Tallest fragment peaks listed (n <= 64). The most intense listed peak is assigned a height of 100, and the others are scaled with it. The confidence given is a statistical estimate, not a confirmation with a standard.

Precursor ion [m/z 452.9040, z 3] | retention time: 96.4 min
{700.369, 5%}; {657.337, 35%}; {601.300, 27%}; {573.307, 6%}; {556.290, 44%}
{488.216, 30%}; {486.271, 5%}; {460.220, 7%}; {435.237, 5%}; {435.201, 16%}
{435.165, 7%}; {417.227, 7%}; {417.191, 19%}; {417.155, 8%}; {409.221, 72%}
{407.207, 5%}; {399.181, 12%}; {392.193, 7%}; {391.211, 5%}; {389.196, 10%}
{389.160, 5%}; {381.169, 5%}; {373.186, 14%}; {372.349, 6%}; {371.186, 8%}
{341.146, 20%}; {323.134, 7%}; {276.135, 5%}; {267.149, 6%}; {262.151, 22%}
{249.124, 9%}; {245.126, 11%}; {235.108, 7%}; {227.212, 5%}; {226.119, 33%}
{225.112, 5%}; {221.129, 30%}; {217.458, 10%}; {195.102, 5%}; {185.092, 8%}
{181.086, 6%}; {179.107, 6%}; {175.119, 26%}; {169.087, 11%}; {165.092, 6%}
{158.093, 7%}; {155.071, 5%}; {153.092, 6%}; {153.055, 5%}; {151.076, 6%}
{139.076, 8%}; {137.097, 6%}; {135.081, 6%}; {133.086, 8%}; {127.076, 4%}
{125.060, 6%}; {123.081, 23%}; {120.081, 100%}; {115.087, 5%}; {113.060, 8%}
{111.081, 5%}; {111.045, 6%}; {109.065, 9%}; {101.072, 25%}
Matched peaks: [(101.072, "imm Q"), (120.081, "imm F"), (158.093, "y1-NH3"), (175.119, "y1"), (185.092, "a2"), (221.129, "int. TF-CO"), (226.119, "int. PQ"), (235.108, "int. FS"), (245.126, "y2-NH3"), (249.124, "int. TF"), (262.151, "y2"), (276.135, "int. QF"), (323.134, "b3-H2O"), (341.146, "b3"), (373.186, "int. PQF"), (391.211, "y3-H2O"), (392.193, "y3-NH3"), (409.221, "y3"), (460.220, "a4"), (486.271, "int. PQFL"), (488.216, "b4"), (556.290, "y4"), (573.307, "a5"), (601.300, "b5"), (657.337, "y5"), (700.369, "b6")]
Leading candidate: DPQFLVTFFSR (99%)
Formula: C65H93N15O17 | Matched intensity: 66% | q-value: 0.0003 | Protein: UPF0598 protein C8orf82 (C8orf82, Q6P1X6) | Location: 69-79 | Neutral mass: 1355.690 Da | Order taken from the database: D1-Q3

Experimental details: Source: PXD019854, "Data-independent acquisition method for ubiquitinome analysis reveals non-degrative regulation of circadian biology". Organism(s): Homo sapiens. Experimental condition: strain: U2OS; material: cells; treatment: MG132 (proteasome inhibitor); dose: 10 µM; time: 4 h; medium: DMEM with 10% fetal bovine serum; extract: diGly (K-ε-GG) antibody enrichment; fraction: pool P2. The sample was digested using trypsin. Acquired on Q Exactive with HCD.